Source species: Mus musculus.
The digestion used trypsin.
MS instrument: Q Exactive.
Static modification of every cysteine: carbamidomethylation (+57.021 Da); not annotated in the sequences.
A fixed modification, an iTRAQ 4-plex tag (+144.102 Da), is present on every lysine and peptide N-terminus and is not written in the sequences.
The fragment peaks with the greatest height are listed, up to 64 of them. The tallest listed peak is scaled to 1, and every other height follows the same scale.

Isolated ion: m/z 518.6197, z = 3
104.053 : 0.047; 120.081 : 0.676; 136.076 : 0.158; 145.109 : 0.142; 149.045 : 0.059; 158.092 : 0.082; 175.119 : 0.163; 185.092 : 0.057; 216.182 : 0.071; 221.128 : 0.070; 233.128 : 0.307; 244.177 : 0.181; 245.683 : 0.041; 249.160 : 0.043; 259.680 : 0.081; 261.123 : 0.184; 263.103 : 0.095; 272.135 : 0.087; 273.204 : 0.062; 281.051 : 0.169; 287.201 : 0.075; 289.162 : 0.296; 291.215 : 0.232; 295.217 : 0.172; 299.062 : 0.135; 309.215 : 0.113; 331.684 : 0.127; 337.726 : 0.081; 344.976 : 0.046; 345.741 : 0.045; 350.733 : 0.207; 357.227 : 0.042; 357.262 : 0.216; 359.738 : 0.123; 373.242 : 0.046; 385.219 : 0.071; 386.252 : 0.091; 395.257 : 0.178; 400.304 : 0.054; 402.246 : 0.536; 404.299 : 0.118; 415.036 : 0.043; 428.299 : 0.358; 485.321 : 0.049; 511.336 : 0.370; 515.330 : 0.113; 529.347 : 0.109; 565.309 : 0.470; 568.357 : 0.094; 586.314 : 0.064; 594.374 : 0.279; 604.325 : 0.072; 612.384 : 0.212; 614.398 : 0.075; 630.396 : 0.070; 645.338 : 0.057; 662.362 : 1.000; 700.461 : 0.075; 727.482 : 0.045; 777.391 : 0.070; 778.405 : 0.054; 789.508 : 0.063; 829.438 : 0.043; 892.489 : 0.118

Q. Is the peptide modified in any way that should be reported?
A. No modifications to list.

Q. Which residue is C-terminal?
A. Arginine, written R.

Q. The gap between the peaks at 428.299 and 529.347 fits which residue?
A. They sit 101.048 apart, and that matches threonine (T) (residue mass 101.048).

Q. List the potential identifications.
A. VLATTFDPYLGGR (almost certain)

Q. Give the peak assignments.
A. y1 at 175.119 | y3 at 289.162 | y4 at 402.246 | y5 at 565.309 | y6 at 662.362 | y6^2 at 331.684 | y7 at 777.391 | b1 at 244.177 | b2 at 357.262 | b3 at 428.299 | b4 at 529.347 | b5 at 630.396 | b7 at 892.489 | y1-NH3 at 158.092 | y3-NH3 at 272.135 | y4-NH3 at 385.219 | y6-NH3 at 645.338 | b4-H2O at 511.336 | b5-H2O at 612.384 | a1 at 216.182 | a3 at 400.304 | PY-CO internal at 233.128 | PY internal at 261.123 | FD internal at 263.103 | imm(F) at 120.081 | imm(Y) at 136.076 | whole tag at 145.109

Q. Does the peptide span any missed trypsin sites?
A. It has none.

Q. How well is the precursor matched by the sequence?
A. The deviation from the calculated m/z of 518.6197 is +0.1 ppm.

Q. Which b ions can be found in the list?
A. b1, b2, b3, b4, b5 and b7.